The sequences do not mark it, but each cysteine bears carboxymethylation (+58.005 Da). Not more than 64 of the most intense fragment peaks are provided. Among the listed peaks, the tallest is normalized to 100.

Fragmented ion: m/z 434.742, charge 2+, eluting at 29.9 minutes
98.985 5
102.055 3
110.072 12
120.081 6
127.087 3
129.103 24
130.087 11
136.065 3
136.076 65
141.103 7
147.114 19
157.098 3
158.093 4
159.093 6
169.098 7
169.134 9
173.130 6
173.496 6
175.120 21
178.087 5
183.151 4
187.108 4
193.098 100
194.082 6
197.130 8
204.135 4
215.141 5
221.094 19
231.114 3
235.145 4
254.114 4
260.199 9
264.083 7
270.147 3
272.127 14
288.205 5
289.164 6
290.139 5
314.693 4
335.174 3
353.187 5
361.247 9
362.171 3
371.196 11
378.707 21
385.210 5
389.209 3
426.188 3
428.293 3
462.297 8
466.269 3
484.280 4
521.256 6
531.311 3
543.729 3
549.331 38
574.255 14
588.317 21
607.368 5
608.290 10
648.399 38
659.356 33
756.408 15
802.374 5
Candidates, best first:
1) GYVSTTIK, probability 99%
Bond coverage: 6 of 7
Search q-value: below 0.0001
Taxon: Mus musculus
Order not shown by the fragments: G1-Y2
Peak assignments:
  129.103 y1-H2O
  130.087 y1-NH3
  136.076 imm Y
  147.114 y1
  169.098 internal VS-H2O
  187.108 internal VS
  193.098 a2
  197.130 internal TI-H2O
  215.141 internal TI
  221.094 b2
  260.199 y2
  272.127 internal STT-H2O
  290.139 internal STT
  361.247 y3
  389.209 internal VSTT
  462.297 y4
  531.311 y5-H2O
  549.331 y5
  648.399 y6

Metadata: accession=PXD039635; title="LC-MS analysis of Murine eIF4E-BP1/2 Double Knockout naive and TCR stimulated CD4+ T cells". The material is from Mus musculus. Conditions of this sample: material: CD4+ T cells. Protease for the digest: trypsin. Instrument for these spectra: Orbitrap Fusion.